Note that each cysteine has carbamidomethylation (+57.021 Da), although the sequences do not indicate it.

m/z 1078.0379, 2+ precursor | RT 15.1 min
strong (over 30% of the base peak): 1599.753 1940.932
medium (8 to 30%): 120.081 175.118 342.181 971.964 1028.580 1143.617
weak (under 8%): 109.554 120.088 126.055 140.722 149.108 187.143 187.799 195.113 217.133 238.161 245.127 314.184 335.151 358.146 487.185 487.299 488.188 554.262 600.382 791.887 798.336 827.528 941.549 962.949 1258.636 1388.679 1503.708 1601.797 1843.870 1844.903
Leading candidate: TLPPFPDEDDSNNILAQIR (secure)
Precursor error: +0.9 ppm
Explained intensity: 75%
Precursor neutral mass: 2154.061 Da
Matched peaks: 120.081 = imm(F), 175.118 = y1, 187.143 = a2, 195.113 = PP internal, 217.133 = PF-CO internal, 245.127 = PF internal, 342.181 = PPF internal, 487.299 = y4, 554.262 = PPFPD internal, 600.382 = y5, 941.549 = y8, 1028.580 = y9, 1143.617 = y10, 1258.636 = y11, 1599.753 = y14, 1843.870 = y16, 1940.932 = y17

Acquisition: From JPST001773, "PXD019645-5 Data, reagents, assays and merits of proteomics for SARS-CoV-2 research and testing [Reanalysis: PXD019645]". The sample was digested using trypsin. Which instrument? Orbitrap Fusion Lumos.